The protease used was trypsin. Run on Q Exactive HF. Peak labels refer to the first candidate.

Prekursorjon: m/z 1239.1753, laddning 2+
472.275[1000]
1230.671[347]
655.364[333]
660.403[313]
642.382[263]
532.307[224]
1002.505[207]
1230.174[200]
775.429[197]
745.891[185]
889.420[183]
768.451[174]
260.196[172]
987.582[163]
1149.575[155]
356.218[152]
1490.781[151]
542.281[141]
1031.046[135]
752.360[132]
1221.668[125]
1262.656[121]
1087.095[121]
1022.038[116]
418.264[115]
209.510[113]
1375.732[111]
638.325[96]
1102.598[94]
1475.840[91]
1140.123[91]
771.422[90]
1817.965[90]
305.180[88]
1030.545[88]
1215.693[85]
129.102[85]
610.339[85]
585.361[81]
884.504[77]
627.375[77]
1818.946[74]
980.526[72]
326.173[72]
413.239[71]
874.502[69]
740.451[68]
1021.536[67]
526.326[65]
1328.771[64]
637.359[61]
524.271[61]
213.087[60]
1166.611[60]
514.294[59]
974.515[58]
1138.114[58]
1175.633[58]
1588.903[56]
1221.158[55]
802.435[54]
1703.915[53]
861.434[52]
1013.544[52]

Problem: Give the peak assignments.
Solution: 305.180 -> y3 +TGK, 418.264 -> y4 +L, 532.307 -> y5 +N, 660.403 -> y6 +K, 775.429 -> y7 +D, 874.502 -> y8 +V, 987.582 -> y9 +L, 1102.598 -> y10 +D, 1215.693 -> y11 +L, 1328.771 -> y12 +L, 1475.840 -> y13 +F, 1588.903 -> y14 +L, 1140.123 -> y21²⁺, 638.325 -> b7, 752.360 -> b8 +N, 889.420 -> b9 +H, 1002.505 -> b10 +L, 1149.575 -> b11 +F, 1262.656 -> b12 +L, 1375.732 -> b13 +L, 1490.781 -> b14 +D, 745.891 -> b14²⁺, 802.435 -> b15²⁺ +L, 1817.965 -> b17 +VD, 1030.545 -> b19²⁺ +KN, 1087.095 -> b20²⁺ +L, 129.102 -> y1-H2O, 514.294 -> y5-H2O, 642.382 -> y6-H2O, 980.526 -> y17-NH3²⁺, 1031.046 -> y18-NH3²⁺, 1021.536 -> b19-H2O²⁺, 1022.038 -> b19-NH3²⁺, 861.434 -> a9, 974.515 -> a10, 1230.174 -> prec-H2O²⁺, 1230.671 -> prec-NH3²⁺

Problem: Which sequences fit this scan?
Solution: VVSGGTHNHLFLLDLVDKNLTGK, confident, 99%

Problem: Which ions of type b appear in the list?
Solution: b7, b8, b9, b10, b11, b12, b13, b14, b15, b17, b19 and b20.

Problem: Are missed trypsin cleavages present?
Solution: Missed sites: 1, after K18.

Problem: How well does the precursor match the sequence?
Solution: The mass error is -3.1 ppm, as the calculated m/z is 1239.1792.